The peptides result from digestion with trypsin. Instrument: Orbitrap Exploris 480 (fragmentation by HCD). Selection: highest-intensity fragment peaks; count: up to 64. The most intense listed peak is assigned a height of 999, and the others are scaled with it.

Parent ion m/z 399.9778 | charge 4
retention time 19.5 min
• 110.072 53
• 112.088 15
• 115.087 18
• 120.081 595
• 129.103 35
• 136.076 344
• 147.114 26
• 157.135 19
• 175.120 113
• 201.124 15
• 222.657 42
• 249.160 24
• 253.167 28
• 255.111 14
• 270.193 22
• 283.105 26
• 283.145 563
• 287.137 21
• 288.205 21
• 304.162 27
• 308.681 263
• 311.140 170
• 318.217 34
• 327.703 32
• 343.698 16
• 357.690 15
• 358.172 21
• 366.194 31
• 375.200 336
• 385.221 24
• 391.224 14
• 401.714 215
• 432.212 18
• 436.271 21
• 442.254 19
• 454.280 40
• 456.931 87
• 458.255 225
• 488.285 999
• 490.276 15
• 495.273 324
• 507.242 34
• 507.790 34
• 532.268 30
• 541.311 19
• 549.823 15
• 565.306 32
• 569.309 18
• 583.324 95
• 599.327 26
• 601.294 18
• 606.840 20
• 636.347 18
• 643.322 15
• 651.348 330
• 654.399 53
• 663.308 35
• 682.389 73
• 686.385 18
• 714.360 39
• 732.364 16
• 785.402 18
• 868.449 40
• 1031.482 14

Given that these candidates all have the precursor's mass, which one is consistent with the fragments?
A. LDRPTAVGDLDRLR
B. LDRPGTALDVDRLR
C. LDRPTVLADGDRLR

Answer: C (LDRPTVLADGDRLR).

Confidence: confident, 99%
Annotated peaks: y13 3+ 495.273; y5 2+ 308.681; y8 2+ 458.255; y7 2+ 401.714; y1 175.120; b5 583.324; y12 3+ 456.931; b6 682.389; a6 654.399; y3 2+ 222.657; int(RPTV) 454.280; y6-NH3 714.360; y9 2+ 507.790; b5-H2O 565.306; y6 2+ 366.194; y5-NH3 599.327; b3 385.221; y2-H2O 270.193; y2 288.205; y11 2+ 606.840; y7-NH3 785.402; immonium R-NH3 112.088; a2 201.124